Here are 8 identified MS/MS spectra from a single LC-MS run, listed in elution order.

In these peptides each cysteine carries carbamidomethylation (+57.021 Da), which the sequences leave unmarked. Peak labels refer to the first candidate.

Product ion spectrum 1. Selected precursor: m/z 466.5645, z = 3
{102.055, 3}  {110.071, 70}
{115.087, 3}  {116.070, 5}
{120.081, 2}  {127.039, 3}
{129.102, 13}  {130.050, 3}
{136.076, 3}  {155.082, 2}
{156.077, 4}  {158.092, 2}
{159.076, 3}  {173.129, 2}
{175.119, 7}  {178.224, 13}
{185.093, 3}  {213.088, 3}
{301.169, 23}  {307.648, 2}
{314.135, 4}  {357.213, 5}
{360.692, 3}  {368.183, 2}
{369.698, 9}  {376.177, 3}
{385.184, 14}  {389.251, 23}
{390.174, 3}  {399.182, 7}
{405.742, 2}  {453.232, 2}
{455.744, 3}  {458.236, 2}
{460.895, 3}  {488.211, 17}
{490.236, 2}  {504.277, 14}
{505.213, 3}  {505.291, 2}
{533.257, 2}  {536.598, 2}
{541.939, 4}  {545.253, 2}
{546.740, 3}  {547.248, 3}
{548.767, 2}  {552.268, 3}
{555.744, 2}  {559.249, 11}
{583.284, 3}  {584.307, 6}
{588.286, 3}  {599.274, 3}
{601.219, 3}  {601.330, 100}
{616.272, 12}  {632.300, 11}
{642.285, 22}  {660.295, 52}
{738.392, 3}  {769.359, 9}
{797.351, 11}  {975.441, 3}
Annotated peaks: imm E = 102.055, imm H = 110.071, y1-NH3 = 158.092, y1 = 175.119, internal-PD-CO = 185.093, internal-PD = 213.088, y5++ = 301.169, internal-PDT = 314.135, y6-H2O++ = 360.692, y6++ = 369.698, y3 = 389.251, b7-H2O++ = 390.174, b7++ = 399.182, y8++ = 455.744, b4 = 488.211, y4 = 504.277, b10-H2O++ = 546.740, b10++ = 555.744, b5 = 559.249, y5-NH3 = 584.307, y5 = 601.330, a6 = 632.300, b6-H2O = 642.285, b6 = 660.295, y6 = 738.392, a7 = 769.359, b7 = 797.351
Suggested sequence: RSEDATHPDTIR
Confidence in the match: 99%
Error: +1.5 ppm

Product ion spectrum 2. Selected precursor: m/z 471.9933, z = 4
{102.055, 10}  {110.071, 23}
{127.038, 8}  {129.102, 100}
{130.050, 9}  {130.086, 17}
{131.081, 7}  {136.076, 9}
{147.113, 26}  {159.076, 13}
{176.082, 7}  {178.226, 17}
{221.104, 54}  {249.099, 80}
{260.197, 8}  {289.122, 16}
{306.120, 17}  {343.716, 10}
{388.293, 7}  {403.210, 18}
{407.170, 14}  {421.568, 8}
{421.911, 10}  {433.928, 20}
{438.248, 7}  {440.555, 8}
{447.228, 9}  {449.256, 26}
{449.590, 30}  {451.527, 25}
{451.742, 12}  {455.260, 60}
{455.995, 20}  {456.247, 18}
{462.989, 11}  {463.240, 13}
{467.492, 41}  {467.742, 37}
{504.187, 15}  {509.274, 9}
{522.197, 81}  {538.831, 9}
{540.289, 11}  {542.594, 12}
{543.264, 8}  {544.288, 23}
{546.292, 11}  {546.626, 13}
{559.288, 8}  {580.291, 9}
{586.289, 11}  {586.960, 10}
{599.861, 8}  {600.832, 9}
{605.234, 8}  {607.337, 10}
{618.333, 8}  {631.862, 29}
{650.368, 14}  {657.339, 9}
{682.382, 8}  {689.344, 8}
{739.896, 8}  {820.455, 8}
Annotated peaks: imm E = 102.055, imm H = 110.071, y1-H2O = 129.102, y1-NH3 = 130.086, internal-GT-CO = 131.081, y1 = 147.113, internal-GT = 159.076, a2 = 221.104, b2 = 249.099, y2 = 260.197, b3 = 306.120, y3 = 388.293, b4 = 407.170, y12+++ = 455.260, prec-CH4SO++++ = 455.995, prec-CH4SO++++ isotope = 456.247, prec-H2O++++ = 467.492, prec-NH3++++ = 467.742, b5-H2O = 504.187, b5 = 522.197, y9++ = 538.831, b15+++ = 542.594, y15+++ = 546.292, y15+++ isotope = 546.626, b16+++ = 580.291, y11-CH4SO++ = 599.861, b6-H2O = 605.234, y11++ = 631.862, y12++ = 682.382, y13++ = 739.896, y7 = 820.455
Suggested sequence: (pyro)-QHGTDTGEKKGIM(ox)DKIK
Confidence in the match: 99%
Error: +1.6 ppm

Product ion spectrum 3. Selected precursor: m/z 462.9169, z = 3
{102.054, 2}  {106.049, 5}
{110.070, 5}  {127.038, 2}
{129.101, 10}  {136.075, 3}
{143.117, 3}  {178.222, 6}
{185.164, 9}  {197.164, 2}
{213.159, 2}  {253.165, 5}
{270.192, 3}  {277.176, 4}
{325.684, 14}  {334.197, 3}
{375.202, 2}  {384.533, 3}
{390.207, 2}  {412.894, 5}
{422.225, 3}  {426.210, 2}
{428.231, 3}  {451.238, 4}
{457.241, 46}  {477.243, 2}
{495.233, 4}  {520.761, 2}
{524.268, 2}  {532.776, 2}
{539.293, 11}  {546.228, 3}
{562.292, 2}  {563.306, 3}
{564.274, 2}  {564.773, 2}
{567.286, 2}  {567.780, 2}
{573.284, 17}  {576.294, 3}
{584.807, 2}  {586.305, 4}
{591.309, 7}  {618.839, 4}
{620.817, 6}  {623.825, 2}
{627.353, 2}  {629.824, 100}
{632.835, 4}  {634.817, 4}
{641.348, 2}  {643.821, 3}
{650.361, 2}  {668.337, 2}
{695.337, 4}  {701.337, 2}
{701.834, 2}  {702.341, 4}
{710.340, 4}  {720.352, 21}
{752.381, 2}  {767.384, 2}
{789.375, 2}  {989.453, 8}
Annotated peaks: imm E = 102.054, y1 = 106.049, internal-LR = 270.192, b6-NH3++ = 325.684, b6++ = 334.197, b7-NH3++ = 390.207, internal-RPGD = 426.210, prec-NH3+++ = 457.241, y9++ = 495.233, b9-NH3++ = 532.776, y10-H2O++ = 564.274, y10-NH3++ = 564.773, y10++ = 573.284, b10-NH3++ = 576.294, b10++ = 584.807, y5 = 591.309, y11-H2O++ = 620.817, y11++ = 629.824, b11-NH3++ = 632.835, b11++ = 641.348, b6-NH3 = 650.361, y6-H2O = 702.341, y6 = 720.352, y9 = 989.453
Suggested sequence: KLRPGDEERSLS
Confidence in the match: 99%
Error: +1.9 ppm

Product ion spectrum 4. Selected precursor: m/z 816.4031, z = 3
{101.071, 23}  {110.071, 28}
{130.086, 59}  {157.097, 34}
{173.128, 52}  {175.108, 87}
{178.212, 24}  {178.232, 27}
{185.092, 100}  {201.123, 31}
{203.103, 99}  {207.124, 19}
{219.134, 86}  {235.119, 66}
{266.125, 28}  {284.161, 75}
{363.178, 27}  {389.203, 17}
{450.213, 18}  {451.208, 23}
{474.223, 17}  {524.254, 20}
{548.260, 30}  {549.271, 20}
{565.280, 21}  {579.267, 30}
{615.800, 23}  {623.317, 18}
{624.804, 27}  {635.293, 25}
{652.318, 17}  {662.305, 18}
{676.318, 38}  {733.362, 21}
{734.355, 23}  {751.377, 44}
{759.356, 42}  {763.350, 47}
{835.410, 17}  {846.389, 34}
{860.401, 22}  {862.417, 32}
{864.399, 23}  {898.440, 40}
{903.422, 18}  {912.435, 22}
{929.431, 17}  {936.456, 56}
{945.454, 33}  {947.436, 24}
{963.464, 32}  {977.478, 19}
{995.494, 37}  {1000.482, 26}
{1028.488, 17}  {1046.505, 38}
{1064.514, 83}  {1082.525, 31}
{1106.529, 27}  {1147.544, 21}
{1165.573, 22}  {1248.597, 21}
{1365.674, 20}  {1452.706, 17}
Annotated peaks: imm Q = 101.071, imm H = 110.071, a2 = 175.108, b2-H2O = 185.092, y2-H2O = 201.123, b2 = 203.103, internal-PH-CO = 207.124, y2 = 219.134, internal-PH = 235.119, internal-HQ = 266.125, b3-H2O = 284.161, internal-PHQ = 363.178, b4 = 389.203, internal-SPHQ = 450.213, internal-HQGQ = 451.208, b10-NH3++ = 524.254, internal-PHQGQ = 548.260, b6 = 623.317, b12-H2O++ = 624.804, internal-PHQGQQ = 676.318, b7-H2O = 733.362, b7-NH3 = 734.355, b7 = 751.377, b16-NH3++ = 835.410, y8 = 898.440, b9 = 936.456, y9-H2O = 977.478, y9 = 995.494, b19++ = 1000.482, b10-H2O = 1046.505, b10 = 1064.514, y10 = 1082.525, b21-NH3++ = 1106.529, b11-H2O = 1147.544, b11 = 1165.573, b12-H2O = 1248.597, b13 = 1365.674, b14 = 1452.706
Suggested sequence: TTVSPHQGQQTTVSPHQGQQTTV
Confidence in the match: 99%
Error: +1.5 ppm

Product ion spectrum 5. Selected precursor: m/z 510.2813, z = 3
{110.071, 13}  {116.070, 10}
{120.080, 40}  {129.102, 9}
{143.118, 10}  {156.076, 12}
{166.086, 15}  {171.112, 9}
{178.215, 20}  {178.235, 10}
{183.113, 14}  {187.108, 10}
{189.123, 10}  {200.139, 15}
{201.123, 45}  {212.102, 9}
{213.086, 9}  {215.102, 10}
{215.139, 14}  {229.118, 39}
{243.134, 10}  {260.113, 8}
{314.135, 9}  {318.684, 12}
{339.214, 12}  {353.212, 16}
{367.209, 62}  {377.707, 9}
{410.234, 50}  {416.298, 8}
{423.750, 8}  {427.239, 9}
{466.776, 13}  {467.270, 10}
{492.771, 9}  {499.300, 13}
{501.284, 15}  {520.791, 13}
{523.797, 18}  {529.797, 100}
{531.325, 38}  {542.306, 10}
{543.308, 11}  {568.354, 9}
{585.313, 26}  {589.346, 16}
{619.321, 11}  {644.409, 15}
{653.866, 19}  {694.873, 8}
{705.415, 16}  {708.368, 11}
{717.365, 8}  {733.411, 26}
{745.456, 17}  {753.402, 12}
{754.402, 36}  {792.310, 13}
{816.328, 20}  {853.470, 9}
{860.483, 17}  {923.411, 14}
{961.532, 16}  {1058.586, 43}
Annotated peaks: y1-H2O = 129.102, y3-NH3++ = 200.139, a2 = 201.123, b2 = 229.118, internal-PTD = 314.135, y3 = 416.298, y9-H2O++ = 520.791, y9++ = 529.797, y4 = 531.325, y10-H2O++ = 585.313, y5 = 644.409, y12++ = 708.368, y6 = 745.456, y7 = 860.483, y8 = 961.532, y9 = 1058.586
Suggested sequence: IDIEPTDTIDRIK
Confidence in the match: 99%
Error: +5.0 ppm

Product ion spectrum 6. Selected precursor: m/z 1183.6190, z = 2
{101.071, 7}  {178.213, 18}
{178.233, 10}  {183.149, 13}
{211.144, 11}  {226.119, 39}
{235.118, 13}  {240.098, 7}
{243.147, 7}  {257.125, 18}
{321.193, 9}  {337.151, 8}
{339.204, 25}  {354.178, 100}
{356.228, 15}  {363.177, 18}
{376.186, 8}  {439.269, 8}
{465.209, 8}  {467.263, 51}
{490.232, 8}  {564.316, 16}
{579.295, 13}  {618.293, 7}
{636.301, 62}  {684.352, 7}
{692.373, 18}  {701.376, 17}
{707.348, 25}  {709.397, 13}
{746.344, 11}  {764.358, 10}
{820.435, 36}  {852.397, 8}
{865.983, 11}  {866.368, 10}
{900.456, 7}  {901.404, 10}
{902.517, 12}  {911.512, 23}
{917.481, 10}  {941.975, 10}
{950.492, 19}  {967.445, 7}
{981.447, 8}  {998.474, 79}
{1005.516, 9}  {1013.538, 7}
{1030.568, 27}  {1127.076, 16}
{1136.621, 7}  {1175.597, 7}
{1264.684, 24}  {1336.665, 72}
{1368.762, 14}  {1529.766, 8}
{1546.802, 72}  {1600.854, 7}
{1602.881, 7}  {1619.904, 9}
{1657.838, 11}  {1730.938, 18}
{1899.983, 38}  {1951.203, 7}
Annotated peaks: imm Q = 101.071, a2 = 183.149, b2 = 211.144, internal-PQ = 226.119, internal-PH = 235.118, y2-H2O = 257.125, b3-H2O = 321.193, b3 = 339.204, internal-PQQ = 354.178, internal-QPH = 363.177, y3 = 376.186, a4 = 439.269, b4 = 467.263, internal-QPYT = 490.232, b5 = 564.316, y5-H2O = 618.293, y5 = 636.301, b6 = 692.373, internal-PLQPHQ = 701.376, internal-PQQPQQ = 707.348, y6-H2O = 746.344, y6 = 764.358, b7 = 820.435, b15++ = 865.983, b8-NH3 = 900.456, b8 = 917.481, y16-NH3++ = 941.975, y16++ = 950.492, y8-NH3 = 981.447, y8 = 998.474, y17-H2O++ = 1005.516, b9-NH3 = 1013.538, b9 = 1030.568, y19++ = 1127.076, y11 = 1336.665, b12 = 1368.762, y13-NH3 = 1529.766, y13 = 1546.802, b14 = 1602.881, y14-NH3 = 1657.838, b15 = 1730.938, y16 = 1899.983
Suggested sequence: IPQQPQQPLPLQPHQPYTQQ
Confidence in the match: 99%
Error: +2.4 ppm

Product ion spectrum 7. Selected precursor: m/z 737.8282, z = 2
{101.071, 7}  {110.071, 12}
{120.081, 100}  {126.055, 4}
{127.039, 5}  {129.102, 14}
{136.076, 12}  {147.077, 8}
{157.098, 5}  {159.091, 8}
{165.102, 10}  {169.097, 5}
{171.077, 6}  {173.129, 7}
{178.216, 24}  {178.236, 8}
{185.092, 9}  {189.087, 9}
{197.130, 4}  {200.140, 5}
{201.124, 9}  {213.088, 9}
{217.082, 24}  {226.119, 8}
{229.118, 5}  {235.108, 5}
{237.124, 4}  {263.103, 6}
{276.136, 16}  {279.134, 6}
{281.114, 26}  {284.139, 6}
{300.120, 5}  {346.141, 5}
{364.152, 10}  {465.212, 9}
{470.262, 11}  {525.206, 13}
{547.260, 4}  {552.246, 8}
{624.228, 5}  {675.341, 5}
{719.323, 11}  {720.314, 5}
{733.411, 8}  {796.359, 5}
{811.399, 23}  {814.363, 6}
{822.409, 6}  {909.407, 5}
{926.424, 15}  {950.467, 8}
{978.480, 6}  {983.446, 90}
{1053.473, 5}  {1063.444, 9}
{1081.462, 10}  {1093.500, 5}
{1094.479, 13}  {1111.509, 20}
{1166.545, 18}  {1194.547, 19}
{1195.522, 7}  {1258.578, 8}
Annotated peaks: imm Q = 101.071, imm F = 120.081, internal-SI-CO = 173.129, a2 = 189.087, internal-SI = 201.124, b2 = 217.082, y2-H2O = 263.103, internal-FQ = 276.136, y2 = 281.114, b3-H2O = 346.141, b3 = 364.152, y7 = 811.399, y8-NH3 = 909.407, y8 = 926.424, y9 = 983.446, b10-H2O = 1063.444, b10 = 1081.462, y10-H2O = 1093.500, y10-NH3 = 1094.479, y10 = 1111.509, a11 = 1166.545, b11 = 1194.547, y11 = 1258.578
Suggested sequence: TDFQGDSRSSIFD
Confidence in the match: 99%
Error: +3.1 ppm

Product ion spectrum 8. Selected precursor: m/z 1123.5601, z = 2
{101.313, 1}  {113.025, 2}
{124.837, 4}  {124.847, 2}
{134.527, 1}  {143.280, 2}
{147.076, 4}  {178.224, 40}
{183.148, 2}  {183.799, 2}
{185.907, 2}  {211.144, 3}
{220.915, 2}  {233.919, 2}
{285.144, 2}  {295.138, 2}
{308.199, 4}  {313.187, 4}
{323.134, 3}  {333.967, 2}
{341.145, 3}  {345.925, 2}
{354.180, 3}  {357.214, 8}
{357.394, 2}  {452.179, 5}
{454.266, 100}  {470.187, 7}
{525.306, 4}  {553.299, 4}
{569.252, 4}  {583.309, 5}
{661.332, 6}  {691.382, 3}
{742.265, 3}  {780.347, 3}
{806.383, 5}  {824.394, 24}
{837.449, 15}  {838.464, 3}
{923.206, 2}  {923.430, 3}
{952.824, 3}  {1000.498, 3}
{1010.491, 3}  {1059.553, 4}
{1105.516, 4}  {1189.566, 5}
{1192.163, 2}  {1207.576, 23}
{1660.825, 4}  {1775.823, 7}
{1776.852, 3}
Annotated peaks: y1 = 147.076, internal-PL-CO = 183.148, internal-PL = 211.144, internal-PPL = 308.199, internal-PSK = 313.187, b3-NH3 = 341.145, y3 = 357.214, y4 = 454.266, b4-NH3 = 470.187, y5 = 525.306, b5-NH3 = 569.252, y9 = 837.449, y10 = 1000.498, y17 = 1660.825, b18-NH3 = 1775.823
Suggested sequence: QQTEVPSKGGSFYPGGTAPPLQ
Confidence in the match: 90%
Error: +1.8 ppm

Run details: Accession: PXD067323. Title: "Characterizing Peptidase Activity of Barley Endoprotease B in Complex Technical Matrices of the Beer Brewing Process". Organisms in this study: Hordeum vulgare subsp. vulgare and Komagataella phaffii. The peptides under study were measured in the absence of a protease digestion step. Fragmentation by HCD; spectra measured on Orbitrap Fusion Lumos.